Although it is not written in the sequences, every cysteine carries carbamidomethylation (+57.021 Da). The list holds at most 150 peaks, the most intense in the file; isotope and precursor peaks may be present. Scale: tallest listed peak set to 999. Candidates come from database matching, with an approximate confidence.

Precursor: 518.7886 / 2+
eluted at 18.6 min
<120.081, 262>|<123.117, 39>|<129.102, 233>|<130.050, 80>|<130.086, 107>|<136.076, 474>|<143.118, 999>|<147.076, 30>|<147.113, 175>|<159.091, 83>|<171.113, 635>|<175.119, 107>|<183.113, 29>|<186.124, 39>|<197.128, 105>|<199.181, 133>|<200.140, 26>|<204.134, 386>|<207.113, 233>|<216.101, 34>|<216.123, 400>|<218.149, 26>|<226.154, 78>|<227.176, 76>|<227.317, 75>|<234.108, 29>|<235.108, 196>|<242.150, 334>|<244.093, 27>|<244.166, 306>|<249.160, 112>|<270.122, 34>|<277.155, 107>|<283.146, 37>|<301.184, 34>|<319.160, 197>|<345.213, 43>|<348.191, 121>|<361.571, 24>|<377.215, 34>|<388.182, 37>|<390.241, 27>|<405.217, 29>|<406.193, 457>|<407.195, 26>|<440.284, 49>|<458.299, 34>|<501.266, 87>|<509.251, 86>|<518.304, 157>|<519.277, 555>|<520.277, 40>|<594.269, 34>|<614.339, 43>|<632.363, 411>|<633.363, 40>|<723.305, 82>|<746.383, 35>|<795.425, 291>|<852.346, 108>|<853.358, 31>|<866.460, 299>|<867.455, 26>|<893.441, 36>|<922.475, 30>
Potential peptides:
- GLAYIISDGK | high
Formula: C47H77N11O15
Calculated mass: 1035.5601 Da
Explained intensity: 66%
Backbone bonds with an ion: 7 of 9
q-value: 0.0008
Protein: L-arabinose transport system permease protein AraH (araH, P0AE26)
Species: Escherichia coli
Neutral mass: 1035.563 Da
Order taken from the database: G1-L2
Peak assignments: 143.118 = a2, 171.113 = b2, 136.076 = imm Y, 406.193 = y4, 632.363 = y6, 204.134 = y2, 242.150 = b3, 866.460 = y8, 795.425 = y7, 129.102 = y1-H2O, 207.113 = internal AY-CO, 319.160 = y3, 235.108 = internal AY, 147.113 = y1, 199.181 = internal II-CO, 348.191 = internal LAY, 249.160 = internal YI-CO, 130.086 = y1-NH3, 277.155 = internal YI, 501.266 = y5-H2O, 227.176 = internal II, 633.363 = y6 M+1, 186.124 = y2-H2O, 388.182 = y4-H2O, 377.215 = a4, 405.217 = b4, 390.241 = internal YII, 407.195 = y4 M+1

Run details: The biological material was derived from Escherichia coli. Recorded for this sample: strain: JW0336 (Keio collection, lacI deletion); material: affinity-purified Pdu microcompartments; treatment: L-arabinose induction; dose: 0.4% L-arabinose; time: 1 h induction; medium: M9 minimal medium with 0.2% glucose; extract: SDS-PAGE gel band tryptic digest; method: nanoLC C18, solariX XR FT-ICR, HCD MS/MS. Digestion of the proteins employed trypsin. The data were collected using HCD fragmentation.